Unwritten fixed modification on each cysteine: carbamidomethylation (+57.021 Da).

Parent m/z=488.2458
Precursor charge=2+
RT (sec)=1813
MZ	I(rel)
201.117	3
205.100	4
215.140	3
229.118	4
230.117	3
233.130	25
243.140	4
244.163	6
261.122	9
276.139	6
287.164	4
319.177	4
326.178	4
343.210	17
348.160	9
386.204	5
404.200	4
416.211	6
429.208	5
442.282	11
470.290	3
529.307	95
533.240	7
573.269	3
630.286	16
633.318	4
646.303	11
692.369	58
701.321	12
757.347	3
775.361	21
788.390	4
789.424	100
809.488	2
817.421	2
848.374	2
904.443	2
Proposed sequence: ADPYSVPAR (0.99)
Mods: none; Formula: C43H66N12O14; Mass error: -5.2 ppm
Annotation:
233.130,int(PY-CO)
261.122,int(PY)
326.178,y_3-NH3
343.210,y_3
386.204,y_7-H2O++
442.282,y_4
529.307,y_5
692.369,y_6
789.424,y_7
904.443,y_8

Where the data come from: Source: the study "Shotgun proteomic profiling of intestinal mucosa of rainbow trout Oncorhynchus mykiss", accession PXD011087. The biological source of the sample is Oncorhynchus mykiss. The enzyme used for digestion was trypsin. Source instrument: TripleTOF 5600.